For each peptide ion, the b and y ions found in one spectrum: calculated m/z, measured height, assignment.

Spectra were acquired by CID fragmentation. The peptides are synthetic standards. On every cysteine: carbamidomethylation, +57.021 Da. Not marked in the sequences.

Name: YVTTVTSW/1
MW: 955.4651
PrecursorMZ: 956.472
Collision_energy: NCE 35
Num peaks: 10
292.129 67 y2+
364.187 111 b3+
393.177 111 y3+
465.234 178 b4+
492.245 111 y4+
564.303 999 b5+
593.293 222 y5+
665.350 843 b6+
694.341 422 y6+
752.383 777 b7+

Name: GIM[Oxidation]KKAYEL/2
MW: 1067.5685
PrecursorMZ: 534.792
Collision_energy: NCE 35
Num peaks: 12
171.113 100 b2+
318.148 100 b3+
424.208 50 y3+
446.243 300 b4+
449.739 999 y7++
469.244 500 b8++
574.338 100 b5+
623.340 150 y5+
645.375 100 b6+
751.435 250 y6+
808.439 200 b7+
898.470 200 y7+

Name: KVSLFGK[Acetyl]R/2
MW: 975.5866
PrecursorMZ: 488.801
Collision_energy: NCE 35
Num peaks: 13
175.119 20 y1+
228.171 80 b2+
315.203 20 b3+
345.224 30 y2+
402.246 160 y3+
424.753 10 y7++
428.287 50 b4+
549.314 270 y4+
575.355 60 b5+
662.398 90 y5+
749.430 999 y6+
802.482 30 b7+
848.499 460 y7+